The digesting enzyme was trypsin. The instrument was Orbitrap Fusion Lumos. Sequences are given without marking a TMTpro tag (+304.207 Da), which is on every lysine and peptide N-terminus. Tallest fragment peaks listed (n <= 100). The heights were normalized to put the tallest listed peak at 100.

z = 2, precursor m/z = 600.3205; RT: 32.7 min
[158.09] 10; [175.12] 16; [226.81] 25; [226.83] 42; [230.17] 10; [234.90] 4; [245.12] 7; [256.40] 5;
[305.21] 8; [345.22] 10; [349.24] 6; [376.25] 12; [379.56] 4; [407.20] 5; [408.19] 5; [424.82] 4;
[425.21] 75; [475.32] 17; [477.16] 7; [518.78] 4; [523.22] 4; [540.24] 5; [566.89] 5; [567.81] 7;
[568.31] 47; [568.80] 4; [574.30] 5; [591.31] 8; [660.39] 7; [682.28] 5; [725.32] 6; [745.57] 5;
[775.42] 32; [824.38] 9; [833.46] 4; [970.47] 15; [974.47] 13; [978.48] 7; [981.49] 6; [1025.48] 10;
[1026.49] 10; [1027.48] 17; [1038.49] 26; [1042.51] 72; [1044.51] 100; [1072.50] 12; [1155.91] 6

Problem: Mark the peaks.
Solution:
175.12  y1
425.21  y3
540.24  y4
725.32  y6
824.38  y7
376.25  b1
475.32  b2
660.39  b4
775.42  b5
158.09  y1-NH3
245.12  y2-NH3
407.20  y3-H2O
408.19  y3-NH3
523.22  y4-NH3
591.31  parent-H2O^2
305.21  cleaved tag

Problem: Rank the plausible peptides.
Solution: {"AVGQDYSR": "99%"}

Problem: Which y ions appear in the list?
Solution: y1, y3, y4, y6 and y7.